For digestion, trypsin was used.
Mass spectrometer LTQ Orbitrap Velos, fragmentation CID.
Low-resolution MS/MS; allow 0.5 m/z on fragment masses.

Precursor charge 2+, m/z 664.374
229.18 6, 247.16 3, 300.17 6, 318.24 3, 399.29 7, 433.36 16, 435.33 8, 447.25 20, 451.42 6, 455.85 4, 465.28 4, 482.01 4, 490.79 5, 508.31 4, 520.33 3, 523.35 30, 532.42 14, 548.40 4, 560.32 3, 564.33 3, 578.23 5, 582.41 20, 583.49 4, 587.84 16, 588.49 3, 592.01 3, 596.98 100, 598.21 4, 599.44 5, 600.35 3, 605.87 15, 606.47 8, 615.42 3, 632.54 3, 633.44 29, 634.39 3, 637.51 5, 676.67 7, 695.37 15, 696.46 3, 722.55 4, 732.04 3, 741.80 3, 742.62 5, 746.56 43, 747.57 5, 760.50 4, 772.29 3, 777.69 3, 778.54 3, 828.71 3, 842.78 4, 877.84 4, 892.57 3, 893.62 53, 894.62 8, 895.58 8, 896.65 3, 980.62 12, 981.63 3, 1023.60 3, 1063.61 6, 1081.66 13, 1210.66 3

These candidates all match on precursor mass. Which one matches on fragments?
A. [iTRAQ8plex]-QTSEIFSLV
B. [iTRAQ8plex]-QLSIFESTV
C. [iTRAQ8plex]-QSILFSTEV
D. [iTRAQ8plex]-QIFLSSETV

Best fit: C

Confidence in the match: near certain
Peaks accounted for:
247.16  y2
435.33  y4
582.41  y5
695.37  y6
895.58  y8
433.36  b1
520.33  b2
633.44  b3
746.56  b4
893.62  b5
980.62  b6
1081.66  b7
1210.66  b8
229.18  y2-H2O
564.33  y5-H2O
615.42  b3-H2O
1063.61  b7-H2O
583.49  y5+i
634.39  b3+i
696.46  y6+i
747.57  b4+i
894.62  b5+i
896.65  y8+i
981.63  b6+i